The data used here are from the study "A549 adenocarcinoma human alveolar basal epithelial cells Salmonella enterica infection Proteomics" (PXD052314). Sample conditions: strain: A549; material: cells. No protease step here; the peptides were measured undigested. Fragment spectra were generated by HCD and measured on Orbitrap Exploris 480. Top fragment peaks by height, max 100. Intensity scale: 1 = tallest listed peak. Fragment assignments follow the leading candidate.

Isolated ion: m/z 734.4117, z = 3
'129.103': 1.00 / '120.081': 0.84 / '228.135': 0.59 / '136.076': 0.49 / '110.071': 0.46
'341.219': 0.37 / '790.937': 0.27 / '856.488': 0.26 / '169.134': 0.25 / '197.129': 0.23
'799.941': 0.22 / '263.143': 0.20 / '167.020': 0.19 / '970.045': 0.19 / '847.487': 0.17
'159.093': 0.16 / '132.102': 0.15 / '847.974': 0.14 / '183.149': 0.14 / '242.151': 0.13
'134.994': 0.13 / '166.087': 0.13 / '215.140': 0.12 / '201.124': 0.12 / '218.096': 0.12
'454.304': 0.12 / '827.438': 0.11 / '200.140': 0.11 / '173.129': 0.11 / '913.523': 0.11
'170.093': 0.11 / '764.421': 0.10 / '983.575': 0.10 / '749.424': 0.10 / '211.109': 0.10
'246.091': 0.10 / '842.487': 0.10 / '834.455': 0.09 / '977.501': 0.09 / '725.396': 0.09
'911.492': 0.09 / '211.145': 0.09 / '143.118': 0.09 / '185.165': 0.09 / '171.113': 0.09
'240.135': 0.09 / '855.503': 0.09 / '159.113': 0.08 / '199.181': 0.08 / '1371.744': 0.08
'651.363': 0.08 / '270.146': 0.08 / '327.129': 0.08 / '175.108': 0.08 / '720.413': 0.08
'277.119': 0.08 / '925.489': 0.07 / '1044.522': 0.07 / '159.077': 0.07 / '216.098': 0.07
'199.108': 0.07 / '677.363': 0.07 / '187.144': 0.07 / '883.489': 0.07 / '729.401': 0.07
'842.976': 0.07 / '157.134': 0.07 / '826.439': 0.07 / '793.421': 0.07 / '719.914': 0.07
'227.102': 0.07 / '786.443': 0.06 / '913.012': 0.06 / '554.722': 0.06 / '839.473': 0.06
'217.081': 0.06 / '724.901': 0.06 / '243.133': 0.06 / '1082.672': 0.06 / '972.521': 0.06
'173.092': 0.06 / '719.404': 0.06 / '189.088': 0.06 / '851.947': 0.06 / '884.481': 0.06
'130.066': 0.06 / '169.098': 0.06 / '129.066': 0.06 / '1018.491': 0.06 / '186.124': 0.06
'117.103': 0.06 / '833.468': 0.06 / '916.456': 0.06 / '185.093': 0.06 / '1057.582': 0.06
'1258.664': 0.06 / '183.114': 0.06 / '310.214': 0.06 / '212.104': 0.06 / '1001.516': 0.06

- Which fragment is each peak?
  228.135,b2
341.219,b3
790.937,b16-H2O^2+
856.488,b17^2+
799.941,b16^2+
263.143,y2
970.045,b19^2+
847.487,b17-H2O^2+
132.102,y1
847.974,b17-NH3^2+
454.304,b4
200.140,a2
983.575,b9
749.424,b15^2+
211.109,b2-NH3
855.503,b8
1044.522,y10-H2O
216.098,internal GAS
913.012,b18^2+
1082.672,b10

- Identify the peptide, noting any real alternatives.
  1) VQLIKTGDKVGASEATLLNML (99%)

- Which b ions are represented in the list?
  b2, b3, b4, b8, b9, b10, b15, b16, b17, b18 and b19.

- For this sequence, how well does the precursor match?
  With a calculated m/z of 734.4118, the error comes to -0.2 ppm.

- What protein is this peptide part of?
  Putative ribosomal protein uL10-like (RPLP0P6, Q8NHW5, Homo sapiens), residues 158 to 178 (other genes whose proteins hold it: 1).